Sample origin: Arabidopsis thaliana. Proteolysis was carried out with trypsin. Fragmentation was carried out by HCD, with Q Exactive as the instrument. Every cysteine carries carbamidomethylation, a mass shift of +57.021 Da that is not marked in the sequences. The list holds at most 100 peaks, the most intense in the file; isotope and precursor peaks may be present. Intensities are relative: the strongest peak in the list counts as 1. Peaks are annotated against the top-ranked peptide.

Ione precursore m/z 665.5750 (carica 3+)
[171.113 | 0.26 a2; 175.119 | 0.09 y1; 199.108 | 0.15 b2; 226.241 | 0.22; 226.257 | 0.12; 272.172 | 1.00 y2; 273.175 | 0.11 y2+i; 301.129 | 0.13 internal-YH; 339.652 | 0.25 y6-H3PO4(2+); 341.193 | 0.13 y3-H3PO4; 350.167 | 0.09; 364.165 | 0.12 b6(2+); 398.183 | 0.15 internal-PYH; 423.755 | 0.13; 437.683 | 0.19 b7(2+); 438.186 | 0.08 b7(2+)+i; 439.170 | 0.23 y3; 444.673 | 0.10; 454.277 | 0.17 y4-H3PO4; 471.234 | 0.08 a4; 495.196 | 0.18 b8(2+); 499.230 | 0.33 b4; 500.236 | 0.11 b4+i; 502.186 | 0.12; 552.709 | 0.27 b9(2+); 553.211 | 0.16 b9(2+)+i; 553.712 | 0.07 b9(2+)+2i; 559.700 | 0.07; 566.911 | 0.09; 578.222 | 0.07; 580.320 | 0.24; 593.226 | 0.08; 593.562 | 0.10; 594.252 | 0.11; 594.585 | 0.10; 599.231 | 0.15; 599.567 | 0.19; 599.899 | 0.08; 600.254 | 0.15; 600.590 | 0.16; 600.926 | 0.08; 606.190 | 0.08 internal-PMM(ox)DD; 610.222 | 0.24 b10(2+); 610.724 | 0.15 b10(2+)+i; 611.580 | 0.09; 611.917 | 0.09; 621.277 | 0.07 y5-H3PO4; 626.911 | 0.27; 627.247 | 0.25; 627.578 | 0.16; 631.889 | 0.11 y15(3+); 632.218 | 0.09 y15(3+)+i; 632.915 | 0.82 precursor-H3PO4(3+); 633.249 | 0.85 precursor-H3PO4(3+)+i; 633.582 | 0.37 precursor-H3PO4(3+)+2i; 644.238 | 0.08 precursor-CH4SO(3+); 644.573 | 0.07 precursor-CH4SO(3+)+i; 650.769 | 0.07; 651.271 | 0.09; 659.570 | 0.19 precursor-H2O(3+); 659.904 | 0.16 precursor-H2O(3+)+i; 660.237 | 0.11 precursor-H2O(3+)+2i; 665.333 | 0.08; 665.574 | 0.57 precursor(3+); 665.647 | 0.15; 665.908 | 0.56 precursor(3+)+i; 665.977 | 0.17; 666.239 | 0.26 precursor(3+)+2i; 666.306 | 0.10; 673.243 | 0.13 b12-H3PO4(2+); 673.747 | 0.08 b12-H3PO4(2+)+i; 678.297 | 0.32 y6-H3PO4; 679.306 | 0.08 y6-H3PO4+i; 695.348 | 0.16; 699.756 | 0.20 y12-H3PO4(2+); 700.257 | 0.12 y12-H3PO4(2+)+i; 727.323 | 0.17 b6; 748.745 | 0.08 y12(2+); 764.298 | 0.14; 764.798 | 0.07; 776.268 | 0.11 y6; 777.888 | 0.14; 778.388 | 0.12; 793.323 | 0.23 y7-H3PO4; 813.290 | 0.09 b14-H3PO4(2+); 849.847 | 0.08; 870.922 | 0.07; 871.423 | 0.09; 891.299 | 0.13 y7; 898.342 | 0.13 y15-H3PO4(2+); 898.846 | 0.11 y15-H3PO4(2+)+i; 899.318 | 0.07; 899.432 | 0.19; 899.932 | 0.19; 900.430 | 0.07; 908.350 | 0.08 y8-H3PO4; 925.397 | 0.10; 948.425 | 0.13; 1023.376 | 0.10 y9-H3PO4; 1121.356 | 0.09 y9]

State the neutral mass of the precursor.
1993.703 Da, i.e. (m/z − 1.00728) × 3.

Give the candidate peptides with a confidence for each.
TPYHPMM(ox)DDDGS(ph)LS(ph)PR
Match confidence: high, 98%